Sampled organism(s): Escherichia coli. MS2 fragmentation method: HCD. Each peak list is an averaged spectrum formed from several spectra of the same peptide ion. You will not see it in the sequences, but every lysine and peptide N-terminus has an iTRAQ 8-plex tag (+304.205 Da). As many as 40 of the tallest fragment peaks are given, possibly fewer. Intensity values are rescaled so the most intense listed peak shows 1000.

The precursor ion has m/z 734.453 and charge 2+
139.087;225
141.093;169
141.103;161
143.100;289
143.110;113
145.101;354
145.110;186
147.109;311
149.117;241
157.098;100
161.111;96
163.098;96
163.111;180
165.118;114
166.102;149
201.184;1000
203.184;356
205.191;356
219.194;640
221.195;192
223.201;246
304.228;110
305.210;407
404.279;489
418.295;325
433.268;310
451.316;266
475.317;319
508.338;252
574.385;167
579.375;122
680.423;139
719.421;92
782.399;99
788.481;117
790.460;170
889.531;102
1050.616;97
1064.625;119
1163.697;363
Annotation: 451.316 (y1), 508.338 (y2), 680.423 (y4), 1064.625 (y8), 404.279 (b1), 475.317 (b2), 574.385 (b3), 788.481 (b5), 305.210 (intact tag)
Leading candidate: VAVVDATGK
Confidence: high, 90%
Next best: VAVVDTAGK (very low, 5%)
The peaks leave doubt about the order of one residue pair.
Chemical formula: C51[13C]14H114N16[15N]2O19; Intensity explained: 24%; Backbone bonds with an ion: 6 of 8; Protein match: Protein YhgF (yhgF, P46837); Organism: Escherichia coli